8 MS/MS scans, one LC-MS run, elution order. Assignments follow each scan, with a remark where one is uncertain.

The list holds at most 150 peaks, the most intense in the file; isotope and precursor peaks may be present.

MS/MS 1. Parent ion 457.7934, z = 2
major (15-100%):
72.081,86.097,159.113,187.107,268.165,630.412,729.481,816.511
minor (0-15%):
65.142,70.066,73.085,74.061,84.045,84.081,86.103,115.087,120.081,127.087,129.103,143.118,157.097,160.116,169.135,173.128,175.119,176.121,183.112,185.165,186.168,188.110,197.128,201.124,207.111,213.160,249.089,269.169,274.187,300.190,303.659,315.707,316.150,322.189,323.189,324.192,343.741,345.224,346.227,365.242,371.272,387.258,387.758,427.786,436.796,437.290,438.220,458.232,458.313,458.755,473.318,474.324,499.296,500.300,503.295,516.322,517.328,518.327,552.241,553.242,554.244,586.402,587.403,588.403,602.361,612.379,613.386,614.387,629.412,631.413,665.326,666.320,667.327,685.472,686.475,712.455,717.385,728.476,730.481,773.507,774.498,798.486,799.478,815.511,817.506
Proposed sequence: VSVIK[+43.0058]AVR [0.90]
Modified residues: carbamylation on K5 | Share of listed intensity explained: 48% | Cleavages seen: 7 of 7 | Neutral mass: 913.572 Da | Stretches of unproven order: none
Marked peaks: 72.081: immonium V; 73.085: immonium V M+1; 86.097: immonium L/I; 159.113: a2+; 160.116: a2+ M+1; 175.119: y1+; 176.121: y1+ M+1; 185.165: int. VI-CO; 186.168: int. VI-CO M+1; 187.107: b2+; 188.110: b2+ M+1; 213.160: int. VI; 268.165: b3-H2O+; 269.169: b3-H2O+ M+1; 274.187: y2+; 300.190: int. SVI; 345.224: y3+; 499.296: y4-NH3+; 516.322: y4+; 612.379: y5-NH3+; 629.412: y5+; 728.476: y6+; 798.486: y7-NH3+; 815.511: y7+

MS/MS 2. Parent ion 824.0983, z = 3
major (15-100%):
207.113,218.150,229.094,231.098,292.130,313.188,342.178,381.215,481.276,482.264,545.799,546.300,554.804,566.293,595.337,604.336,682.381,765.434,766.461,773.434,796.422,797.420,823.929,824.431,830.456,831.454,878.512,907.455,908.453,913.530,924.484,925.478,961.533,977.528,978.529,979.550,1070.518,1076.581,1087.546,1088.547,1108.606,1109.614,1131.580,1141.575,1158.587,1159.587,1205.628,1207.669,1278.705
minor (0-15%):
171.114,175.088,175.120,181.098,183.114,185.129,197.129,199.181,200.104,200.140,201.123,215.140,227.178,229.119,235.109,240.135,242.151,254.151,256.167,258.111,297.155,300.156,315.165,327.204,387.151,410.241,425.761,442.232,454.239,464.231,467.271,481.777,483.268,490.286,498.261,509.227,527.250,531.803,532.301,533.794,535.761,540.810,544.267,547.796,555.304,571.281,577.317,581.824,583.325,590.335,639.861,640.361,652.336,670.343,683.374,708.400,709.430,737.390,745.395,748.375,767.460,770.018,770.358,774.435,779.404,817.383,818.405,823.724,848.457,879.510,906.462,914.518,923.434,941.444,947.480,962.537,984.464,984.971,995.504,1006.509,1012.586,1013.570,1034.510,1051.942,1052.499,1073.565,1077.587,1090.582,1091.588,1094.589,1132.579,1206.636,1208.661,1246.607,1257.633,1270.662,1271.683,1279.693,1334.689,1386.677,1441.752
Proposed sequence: [+57.0215]-LGVGMQGLGLTEVAYQNSLTYAK [0.30] or LGVGM[+57.0215]QGLGLTEVAYQNSLTYAK [0.15] or LGVGMQGLGLTE[+57.0215]VAYQNSLTYAK [0.15]
Same sequence; the site is what is uncertain.
Neutral mass: 2469.273 Da
Marked peaks, taking the likeliest candidate: 171.114: b1+; 200.140: a2+; 201.123: y2-NH3+; 218.150: y2+; 297.155: int. NSL-H2O; 300.156: int. EVA; 315.165: int. NSL; 327.204: b3+; 381.215: y3+; 454.239: y8-NH3++; 482.264: y4+; 483.268: y4+ M+1; 535.761: y9-NH3++; 544.267: y9++; 571.281: y10-NH3++; 595.337: y5+; 682.381: y6+; 779.404: y7-NH3+; 796.422: y7+; 797.420: y7+ M+1; 906.462: y8-H2O+; 907.455: y8-NH3+; 908.453: y8-NH3+ M+1; 924.484: y8+; 1070.518: y9-NH3+; 1087.546: y9+; 1088.547: y9+ M+1; 1141.575: y10-NH3+; 1158.587: y10+; 1159.587: y10+ M+1; 1257.633: y11+; 1386.677: y12+

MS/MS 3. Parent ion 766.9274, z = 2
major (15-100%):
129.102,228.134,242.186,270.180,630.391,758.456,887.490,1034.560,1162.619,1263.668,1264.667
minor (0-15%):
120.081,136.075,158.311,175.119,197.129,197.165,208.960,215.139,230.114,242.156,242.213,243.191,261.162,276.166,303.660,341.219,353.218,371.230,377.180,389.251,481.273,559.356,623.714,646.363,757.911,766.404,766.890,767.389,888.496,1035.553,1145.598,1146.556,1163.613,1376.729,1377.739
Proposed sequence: [+57.0215]-VLTQFEQAGLLTR [0.70]
Neutral mass: 1531.840 Da
Marked peaks: 120.081: immonium F; 129.102: a1+; 175.119: y1+; 197.129: int. LT-H2O; 215.139: int. LT; 230.114: int. TQ; 242.186: a2+; 243.191: a2+ M+1; 270.180: b2+; 276.166: y2+; 353.218: b3-H2O+; 371.230: b3+; 377.180: int. TQF; 389.251: y3+; 481.273: b4-H2O+; 559.356: y5+; 630.391: y6+; 646.363: b5+; 757.911: p-H2O++; 758.456: y7+; 887.490: y8+; 888.496: y8+ M+1; 1034.560: y9+; 1145.598: y10-NH3+; 1162.619: y10+; 1163.613: y10+ M+1; 1263.668: y11+; 1264.667: y11+ M+1

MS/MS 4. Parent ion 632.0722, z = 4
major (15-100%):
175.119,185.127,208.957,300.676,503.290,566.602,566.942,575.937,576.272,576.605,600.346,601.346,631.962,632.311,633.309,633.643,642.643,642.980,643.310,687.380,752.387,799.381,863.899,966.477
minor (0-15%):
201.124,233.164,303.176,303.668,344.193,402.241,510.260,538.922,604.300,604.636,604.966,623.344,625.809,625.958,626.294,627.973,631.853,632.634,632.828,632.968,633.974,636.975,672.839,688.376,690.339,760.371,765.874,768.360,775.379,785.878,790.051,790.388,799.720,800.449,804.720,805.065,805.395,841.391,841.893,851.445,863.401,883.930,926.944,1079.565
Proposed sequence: IAQDRLTYWQGVGAQLSPTVQR with a calcium ion in place of two protons (+37.947 Da) (unlocalised) [0.40]
Neutral mass: 2524.260 Da
Marked peaks: 175.119: y1+; 185.127: b2+; 201.124: int. LS; 300.676: y5++; 303.176: y2+; 344.193: y6++; 402.241: y3+; 503.290: y4+; 600.346: y5+; 601.346: y5+ M+1; 687.380: y6+; 799.381: b14++; 800.449: y7+; 804.720: y21+++; 863.401: b15++

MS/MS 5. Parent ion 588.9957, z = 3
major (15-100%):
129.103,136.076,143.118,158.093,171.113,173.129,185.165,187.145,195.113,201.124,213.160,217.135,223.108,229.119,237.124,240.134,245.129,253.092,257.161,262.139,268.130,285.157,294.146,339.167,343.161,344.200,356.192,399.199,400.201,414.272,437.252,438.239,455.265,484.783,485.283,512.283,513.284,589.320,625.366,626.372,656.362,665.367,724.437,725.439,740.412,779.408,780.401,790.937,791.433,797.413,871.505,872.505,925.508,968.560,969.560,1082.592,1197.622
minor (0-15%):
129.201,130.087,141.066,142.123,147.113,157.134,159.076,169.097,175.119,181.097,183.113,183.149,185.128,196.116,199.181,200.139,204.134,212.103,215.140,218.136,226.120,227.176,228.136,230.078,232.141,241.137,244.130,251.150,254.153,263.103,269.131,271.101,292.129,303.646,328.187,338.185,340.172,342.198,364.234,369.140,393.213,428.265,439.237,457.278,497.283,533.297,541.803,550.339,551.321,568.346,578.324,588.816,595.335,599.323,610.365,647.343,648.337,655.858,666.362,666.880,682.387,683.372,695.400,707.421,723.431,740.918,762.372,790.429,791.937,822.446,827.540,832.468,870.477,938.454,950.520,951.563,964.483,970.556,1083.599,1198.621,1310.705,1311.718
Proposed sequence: no peptide assigned
Neutral mass: 1763.965 Da

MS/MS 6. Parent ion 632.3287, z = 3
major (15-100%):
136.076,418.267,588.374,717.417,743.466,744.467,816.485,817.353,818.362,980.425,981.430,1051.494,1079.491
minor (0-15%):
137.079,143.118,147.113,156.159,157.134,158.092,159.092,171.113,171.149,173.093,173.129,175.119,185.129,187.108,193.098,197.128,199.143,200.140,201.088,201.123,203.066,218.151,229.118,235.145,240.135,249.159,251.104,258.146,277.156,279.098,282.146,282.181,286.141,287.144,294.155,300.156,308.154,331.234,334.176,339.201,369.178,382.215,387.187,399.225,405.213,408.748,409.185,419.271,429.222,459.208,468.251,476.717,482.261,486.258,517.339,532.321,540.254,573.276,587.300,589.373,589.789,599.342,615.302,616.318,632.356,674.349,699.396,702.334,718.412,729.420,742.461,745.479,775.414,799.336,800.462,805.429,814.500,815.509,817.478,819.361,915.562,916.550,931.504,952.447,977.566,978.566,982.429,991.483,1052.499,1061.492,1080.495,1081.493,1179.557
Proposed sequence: none found
Neutral mass: 1893.964 Da

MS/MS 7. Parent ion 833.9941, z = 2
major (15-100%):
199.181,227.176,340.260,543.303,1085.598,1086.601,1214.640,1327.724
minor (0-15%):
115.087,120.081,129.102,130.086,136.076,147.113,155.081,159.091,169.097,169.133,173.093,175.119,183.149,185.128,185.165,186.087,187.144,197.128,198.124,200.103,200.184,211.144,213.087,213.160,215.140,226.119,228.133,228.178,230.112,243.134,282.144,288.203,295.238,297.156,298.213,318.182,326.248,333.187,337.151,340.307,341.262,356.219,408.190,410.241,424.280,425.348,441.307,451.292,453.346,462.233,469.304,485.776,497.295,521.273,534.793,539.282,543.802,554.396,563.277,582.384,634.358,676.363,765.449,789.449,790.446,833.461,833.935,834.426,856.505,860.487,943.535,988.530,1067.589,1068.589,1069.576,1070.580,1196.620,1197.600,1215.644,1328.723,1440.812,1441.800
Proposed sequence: no confident match
Neutral mass: 1665.974 Da

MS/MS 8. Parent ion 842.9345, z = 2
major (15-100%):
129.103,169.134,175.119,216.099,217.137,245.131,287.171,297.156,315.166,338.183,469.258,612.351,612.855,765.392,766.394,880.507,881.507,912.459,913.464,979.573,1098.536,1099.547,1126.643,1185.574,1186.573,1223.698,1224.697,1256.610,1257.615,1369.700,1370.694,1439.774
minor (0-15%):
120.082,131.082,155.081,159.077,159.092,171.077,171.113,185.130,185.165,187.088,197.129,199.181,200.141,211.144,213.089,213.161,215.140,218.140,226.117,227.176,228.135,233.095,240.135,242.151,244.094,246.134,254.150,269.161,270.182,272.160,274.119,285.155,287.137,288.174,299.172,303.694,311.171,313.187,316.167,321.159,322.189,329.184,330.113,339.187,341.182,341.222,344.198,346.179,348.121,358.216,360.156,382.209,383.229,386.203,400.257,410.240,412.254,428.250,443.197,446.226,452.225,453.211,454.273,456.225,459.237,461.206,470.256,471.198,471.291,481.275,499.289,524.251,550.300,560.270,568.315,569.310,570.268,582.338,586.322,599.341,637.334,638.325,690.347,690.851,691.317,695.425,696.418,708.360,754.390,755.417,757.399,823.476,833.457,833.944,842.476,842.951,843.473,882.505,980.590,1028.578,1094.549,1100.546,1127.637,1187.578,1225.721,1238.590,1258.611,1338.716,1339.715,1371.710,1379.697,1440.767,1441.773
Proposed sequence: SAGVLASWFGALADYR via the M+1 peak [0.99]
Modified residues: none | Share of listed intensity explained: 50% | Cleavages seen: 13 of 15 | Neutral mass: 1683.854 Da (M+1 peak) | Stretches of unproven order: S1-A2, G10-A11
Marked peaks: 120.082: immonium F; 131.082: a2+; 159.077: b2+; 159.092: immonium W; 175.119: y1+; 185.130: int. LA; 185.165: int. VL-CO; 213.161: int. VL; 216.099: b3+; 228.135: int. AGV; 242.151: int. GAL; 254.150: int. LAS-H2O; 270.182: int. GVL; 272.160: int. LAS; 274.119: int. SW; 287.171: a4+; 288.174: a4+ M+1; 297.156: b4-H2O+; 313.187: int. GALA; 315.166: b4+; 316.167: b4+ M+1; 321.159: y2-NH3+; 338.183: y2+; 339.187: y2+ M+1; 341.222: int. AGVL; 400.257: a5+; 410.240: b5-H2O+; 428.250: b5+; 453.211: y3+; 471.291: a6+; 481.275: b6-H2O+; 499.289: b6+; 524.251: y4+; 568.315: b7-H2O+; 586.322: b7+; 637.334: y5+; 754.390: b8-H2O+; 765.392: y7+; 766.394: y7+ M+1; 912.459: y8+; 913.464: y8+ M+1; 1098.536: y9+; 1099.547: y9+ M+1; 1100.546: y9+ M+2; 1185.574: y10+; 1186.573: y10+ M+1; 1187.578: y10+ M+2; 1238.590: y11-H2O+; 1256.610: y11+; 1257.615: y11+ M+1; 1258.611: y11+ M+2; 1369.700: y12+; 1370.694: y12+ M+1

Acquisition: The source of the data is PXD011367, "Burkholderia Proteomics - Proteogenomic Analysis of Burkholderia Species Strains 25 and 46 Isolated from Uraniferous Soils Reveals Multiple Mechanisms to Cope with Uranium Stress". The material is from Burkholderia sp. H5.7(2011). Sample details: strain: SRS-46; genome: SAMN08567954; material: cells; treatment: untreated (no uranium); dose: 0 µM uranium; time: 1 day; medium: 4 M medium with 0.04% yeast extract. The peptides come from proteins digested with trypsin. Mass spectrometer used: Q Exactive.